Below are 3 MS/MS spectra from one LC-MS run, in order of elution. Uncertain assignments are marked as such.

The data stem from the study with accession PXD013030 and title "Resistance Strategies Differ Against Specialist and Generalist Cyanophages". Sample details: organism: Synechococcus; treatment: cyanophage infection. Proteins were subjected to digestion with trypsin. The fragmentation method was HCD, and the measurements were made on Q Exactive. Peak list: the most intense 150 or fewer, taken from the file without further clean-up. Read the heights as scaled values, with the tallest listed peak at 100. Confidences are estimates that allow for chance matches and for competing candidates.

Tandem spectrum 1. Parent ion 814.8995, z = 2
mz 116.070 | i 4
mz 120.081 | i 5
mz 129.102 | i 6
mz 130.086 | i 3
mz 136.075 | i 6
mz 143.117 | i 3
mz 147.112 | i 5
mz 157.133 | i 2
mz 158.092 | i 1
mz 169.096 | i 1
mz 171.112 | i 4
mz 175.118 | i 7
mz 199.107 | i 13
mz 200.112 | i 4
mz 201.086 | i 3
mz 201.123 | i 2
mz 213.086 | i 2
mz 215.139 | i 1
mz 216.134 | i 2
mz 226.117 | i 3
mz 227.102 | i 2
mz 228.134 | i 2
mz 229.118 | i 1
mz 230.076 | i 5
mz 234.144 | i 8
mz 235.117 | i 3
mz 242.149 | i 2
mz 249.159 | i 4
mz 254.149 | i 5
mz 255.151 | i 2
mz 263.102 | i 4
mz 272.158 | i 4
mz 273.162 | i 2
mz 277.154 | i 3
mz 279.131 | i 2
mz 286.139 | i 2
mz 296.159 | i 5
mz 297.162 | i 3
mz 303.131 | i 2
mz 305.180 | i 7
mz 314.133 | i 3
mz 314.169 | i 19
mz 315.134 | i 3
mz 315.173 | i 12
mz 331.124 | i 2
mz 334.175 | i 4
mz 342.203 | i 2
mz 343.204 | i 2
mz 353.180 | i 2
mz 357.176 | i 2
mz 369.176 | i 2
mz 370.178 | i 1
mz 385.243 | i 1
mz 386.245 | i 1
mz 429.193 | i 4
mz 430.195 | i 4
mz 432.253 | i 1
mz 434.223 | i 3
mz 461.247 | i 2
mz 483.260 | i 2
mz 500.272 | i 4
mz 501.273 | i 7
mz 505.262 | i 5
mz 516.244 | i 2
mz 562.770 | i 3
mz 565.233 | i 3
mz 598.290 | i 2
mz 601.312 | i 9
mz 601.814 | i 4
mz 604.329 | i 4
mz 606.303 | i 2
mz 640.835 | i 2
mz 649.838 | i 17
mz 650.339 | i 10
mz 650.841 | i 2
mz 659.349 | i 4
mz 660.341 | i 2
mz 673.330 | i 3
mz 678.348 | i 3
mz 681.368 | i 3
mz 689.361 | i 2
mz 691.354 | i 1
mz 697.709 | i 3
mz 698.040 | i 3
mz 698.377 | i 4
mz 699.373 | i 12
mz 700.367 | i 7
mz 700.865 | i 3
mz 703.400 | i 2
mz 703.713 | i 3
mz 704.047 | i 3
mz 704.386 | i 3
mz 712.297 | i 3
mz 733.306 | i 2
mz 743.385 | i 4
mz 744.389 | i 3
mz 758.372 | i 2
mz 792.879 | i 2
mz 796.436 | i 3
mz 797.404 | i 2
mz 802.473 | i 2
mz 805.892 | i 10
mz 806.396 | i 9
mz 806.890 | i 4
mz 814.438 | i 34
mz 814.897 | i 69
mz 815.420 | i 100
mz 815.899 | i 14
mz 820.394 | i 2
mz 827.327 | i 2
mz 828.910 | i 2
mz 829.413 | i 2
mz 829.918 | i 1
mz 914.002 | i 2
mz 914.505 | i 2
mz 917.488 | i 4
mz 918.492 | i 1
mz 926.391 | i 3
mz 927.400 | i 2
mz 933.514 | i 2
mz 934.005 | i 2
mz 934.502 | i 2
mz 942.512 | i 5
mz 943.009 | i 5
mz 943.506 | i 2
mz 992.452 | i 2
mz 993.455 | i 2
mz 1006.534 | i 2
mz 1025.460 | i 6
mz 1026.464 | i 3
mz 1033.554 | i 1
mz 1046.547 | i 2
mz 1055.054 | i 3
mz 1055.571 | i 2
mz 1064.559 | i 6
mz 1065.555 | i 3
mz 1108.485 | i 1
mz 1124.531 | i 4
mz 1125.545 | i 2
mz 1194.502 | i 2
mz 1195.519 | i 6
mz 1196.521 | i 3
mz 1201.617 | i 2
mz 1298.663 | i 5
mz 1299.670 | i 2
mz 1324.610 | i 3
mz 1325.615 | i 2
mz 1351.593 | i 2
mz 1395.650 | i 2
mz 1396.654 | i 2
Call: GD[+57.0215]TPHFDVVVAEASK, 0.40 or [+57.0215]-GDTPHFDVVVAEASK, 0.30 or something unlisted, 0.30
Positional isomers that this scan does not fully resolve.
Measured neutral mass: 1627.784 Da
Explained peaks for the leading candidate: imm. F at 120.081, y1-H2O at 129.102, y1-NH3 at 130.086, y1 at 147.112, y2-H2O at 216.134, b2 at 230.076, y2 at 234.144, a3 at 303.131, y3 at 305.180, internal DVV at 314.169, b3 at 331.124, y4 at 434.223, y5 at 505.262, b10^2 at 562.770, b5 at 565.233, b11^2 at 598.290, y11^2 at 601.312, y11^2 13C at 601.814, y6 at 604.329, y12-H2O^2 at 640.835, y12^2 at 649.838, y12^2 13C at 650.339, y12^2 13C2 at 650.841, y13-H2O^2 at 691.354, y13^2 at 700.367, y13^2 13C at 700.865, y7 at 703.400, b6 at 712.297, y8 at 802.473, precursor-H2O^2 at 805.892, precursor-H2O^2 13C at 806.396, precursor-H2O^2 13C2 at 806.890, precursor^2 at 814.897, b7 at 827.327, y9 at 917.488, y9 13C at 918.492, b8 at 926.391, b8 13C at 927.400, b9 at 1025.460, b9 13C at 1026.464, y10-H2O at 1046.547, y10 at 1064.559, y10 13C at 1065.555, b10 at 1124.531, y11 at 1201.617, y12 at 1298.663, y12 13C at 1299.670, b12 at 1324.610, b12 13C at 1325.615, b13 at 1395.650, b13 13C at 1396.654

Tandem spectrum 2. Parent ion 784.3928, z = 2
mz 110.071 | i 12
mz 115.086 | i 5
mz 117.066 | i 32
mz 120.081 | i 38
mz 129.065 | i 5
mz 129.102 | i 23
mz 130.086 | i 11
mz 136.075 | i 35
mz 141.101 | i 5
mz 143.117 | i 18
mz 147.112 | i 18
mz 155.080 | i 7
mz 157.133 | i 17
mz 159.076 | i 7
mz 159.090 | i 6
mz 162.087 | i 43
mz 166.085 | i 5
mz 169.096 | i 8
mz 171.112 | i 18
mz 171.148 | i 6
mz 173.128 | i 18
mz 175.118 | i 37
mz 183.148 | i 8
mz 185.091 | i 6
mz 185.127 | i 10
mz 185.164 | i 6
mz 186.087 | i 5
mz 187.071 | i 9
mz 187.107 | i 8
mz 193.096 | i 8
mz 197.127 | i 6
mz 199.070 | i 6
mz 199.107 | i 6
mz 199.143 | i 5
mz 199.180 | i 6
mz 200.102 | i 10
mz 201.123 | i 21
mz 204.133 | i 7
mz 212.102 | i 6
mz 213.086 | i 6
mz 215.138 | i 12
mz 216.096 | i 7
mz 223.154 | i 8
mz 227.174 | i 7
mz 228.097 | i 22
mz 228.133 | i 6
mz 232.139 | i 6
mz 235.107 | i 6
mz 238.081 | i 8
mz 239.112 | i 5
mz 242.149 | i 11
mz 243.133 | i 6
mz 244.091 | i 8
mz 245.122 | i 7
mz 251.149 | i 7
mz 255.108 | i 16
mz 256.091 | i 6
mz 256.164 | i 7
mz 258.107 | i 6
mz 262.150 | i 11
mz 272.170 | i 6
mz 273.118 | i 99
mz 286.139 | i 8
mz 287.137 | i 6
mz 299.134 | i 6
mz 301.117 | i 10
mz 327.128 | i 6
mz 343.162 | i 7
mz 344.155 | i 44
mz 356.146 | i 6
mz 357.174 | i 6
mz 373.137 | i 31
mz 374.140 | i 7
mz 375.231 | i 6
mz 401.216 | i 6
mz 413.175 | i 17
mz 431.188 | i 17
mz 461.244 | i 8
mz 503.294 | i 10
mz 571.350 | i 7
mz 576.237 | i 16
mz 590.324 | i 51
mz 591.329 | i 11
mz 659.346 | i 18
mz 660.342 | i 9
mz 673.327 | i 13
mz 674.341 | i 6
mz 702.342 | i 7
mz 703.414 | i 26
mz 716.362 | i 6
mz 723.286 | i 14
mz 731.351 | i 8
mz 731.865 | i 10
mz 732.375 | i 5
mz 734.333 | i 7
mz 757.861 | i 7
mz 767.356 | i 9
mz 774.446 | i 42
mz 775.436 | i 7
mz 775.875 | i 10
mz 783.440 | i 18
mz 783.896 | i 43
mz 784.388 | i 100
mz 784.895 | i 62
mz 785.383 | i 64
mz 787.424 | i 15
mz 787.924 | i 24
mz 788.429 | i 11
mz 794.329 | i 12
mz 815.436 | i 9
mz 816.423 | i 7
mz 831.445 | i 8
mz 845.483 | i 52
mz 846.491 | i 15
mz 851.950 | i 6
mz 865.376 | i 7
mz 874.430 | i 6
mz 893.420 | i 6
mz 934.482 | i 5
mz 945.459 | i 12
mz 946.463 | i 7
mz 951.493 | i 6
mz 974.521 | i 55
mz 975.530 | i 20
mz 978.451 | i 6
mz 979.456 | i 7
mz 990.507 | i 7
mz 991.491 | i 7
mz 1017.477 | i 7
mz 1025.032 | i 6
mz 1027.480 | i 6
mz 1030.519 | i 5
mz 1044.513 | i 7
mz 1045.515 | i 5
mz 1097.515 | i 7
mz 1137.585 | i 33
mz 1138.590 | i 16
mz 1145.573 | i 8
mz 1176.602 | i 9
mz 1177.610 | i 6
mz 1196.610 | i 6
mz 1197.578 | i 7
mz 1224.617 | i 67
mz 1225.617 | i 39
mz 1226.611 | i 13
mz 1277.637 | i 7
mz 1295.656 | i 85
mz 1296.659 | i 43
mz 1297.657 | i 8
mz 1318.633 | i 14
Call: [+57.0215]-SQASYEAAISQLSR, 0.35 or something unlisted, 0.65
Measured neutral mass: 1566.771 Da
Explained peaks: a1 at 117.066, imm. Y at 136.075, internal AI-CO at 157.133, internal AS at 159.076, internal IS-CO at 173.128, y1 at 175.118, internal AI at 185.127, internal QA at 200.102, internal IS at 201.123, internal SQ at 216.096, internal QL at 242.149, a2 at 245.122, b2-H2O at 255.108, b2-NH3 at 256.091, internal AAI at 256.164, y2 at 262.150, b2 at 273.118, internal QAS at 287.137, b3-NH3 at 327.128, b3 at 344.155, y3 at 375.231, b4-H2O at 413.175, b4 at 431.188, y4 at 503.294, b5-H2O at 576.237, y5 at 590.324, y5 13C at 591.329, y6 at 703.414, b6 at 723.286, y7 at 774.446, precursor-NH3^2 at 775.875, precursor^2 at 784.388, precursor^2 13C at 784.895, b7 at 794.329, y8 at 845.483, y8 13C at 846.491, y9 at 974.521, y9 13C at 975.530, b9 at 978.451, b9 13C at 979.456, y10 at 1137.585, y10 13C at 1138.590, y11 at 1224.617, y11 13C at 1225.617, y11 13C2 at 1226.611, y12-H2O at 1277.637, y12 at 1295.656, y12 13C at 1296.659, y12 13C2 at 1297.657

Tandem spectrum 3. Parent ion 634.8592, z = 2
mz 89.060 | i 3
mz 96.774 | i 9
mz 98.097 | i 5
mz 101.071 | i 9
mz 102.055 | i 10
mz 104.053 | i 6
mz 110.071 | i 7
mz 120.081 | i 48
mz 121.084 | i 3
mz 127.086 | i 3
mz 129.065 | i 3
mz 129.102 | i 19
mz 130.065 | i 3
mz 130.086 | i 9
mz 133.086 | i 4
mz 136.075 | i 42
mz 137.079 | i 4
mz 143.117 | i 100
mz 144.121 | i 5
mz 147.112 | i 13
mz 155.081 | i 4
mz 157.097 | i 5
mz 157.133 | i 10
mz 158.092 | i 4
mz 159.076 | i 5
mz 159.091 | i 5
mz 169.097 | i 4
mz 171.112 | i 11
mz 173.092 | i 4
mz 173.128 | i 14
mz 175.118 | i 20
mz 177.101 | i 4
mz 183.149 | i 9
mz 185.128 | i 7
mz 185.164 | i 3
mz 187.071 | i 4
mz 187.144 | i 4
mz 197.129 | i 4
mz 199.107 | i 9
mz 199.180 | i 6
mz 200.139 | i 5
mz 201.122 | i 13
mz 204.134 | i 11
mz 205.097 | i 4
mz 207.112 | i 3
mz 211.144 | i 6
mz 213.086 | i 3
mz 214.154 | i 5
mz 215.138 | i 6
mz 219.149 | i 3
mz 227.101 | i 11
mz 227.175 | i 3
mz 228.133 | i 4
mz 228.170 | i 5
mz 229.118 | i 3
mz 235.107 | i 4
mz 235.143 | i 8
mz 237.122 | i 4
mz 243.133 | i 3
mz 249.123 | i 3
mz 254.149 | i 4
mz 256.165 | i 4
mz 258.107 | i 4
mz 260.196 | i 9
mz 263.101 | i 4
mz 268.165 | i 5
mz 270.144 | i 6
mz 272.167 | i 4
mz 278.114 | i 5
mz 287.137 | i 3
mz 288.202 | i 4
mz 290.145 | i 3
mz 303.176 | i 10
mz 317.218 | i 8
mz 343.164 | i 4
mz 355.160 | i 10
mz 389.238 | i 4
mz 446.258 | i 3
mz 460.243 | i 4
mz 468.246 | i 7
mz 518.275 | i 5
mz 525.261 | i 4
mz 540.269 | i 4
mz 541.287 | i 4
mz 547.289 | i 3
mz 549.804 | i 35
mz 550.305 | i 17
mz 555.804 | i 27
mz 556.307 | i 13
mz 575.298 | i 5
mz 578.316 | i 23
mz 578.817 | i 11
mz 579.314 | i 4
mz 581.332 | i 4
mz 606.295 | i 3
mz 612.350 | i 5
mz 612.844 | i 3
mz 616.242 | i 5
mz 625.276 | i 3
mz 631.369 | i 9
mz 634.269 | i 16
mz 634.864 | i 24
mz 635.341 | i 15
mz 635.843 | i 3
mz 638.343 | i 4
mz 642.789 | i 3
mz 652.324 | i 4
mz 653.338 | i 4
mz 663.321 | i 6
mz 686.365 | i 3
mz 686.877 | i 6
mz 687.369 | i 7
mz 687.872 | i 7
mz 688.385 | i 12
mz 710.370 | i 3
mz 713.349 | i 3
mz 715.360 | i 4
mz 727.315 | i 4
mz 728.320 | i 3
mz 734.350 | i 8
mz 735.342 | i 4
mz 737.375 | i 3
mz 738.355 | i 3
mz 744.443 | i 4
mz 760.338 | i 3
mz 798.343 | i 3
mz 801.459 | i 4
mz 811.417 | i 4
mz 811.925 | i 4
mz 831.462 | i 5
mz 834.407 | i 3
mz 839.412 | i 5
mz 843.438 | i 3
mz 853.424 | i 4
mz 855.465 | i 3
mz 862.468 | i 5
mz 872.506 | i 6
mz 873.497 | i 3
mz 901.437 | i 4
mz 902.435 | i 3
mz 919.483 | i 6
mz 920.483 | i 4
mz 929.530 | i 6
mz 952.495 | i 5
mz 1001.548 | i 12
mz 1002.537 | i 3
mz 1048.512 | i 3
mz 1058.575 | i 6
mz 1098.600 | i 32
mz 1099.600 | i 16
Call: [+57.0215]-LPEQILEELK, 0.90
Theoretical neutral mass: 1267.7024 Da
Error: +1.2 ppm
Measured neutral mass: 1267.704 Da
Explained peaks: imm. Q at 101.071, imm. E at 102.055, y1-H2O at 129.102, y1-NH3 at 130.086, a1 at 143.117, a1 13C at 144.121, y1 at 147.112, b1 at 171.112, y2 at 260.196, b2 at 268.165, internal PEQ at 355.160, y3 at 389.238, internal PEQI at 468.246, y4 at 518.275, b4 at 525.261, y9-NH3^2 at 541.287, y9^2 at 549.804, y9^2 13C at 550.305, y5 at 631.369, b5 at 638.343, internal PEQILE at 710.370, y6 at 744.443, y7-NH3 at 855.465, b7-H2O at 862.468, y7 at 872.506, y8 at 1001.548, y9 at 1098.600, y9 13C at 1099.600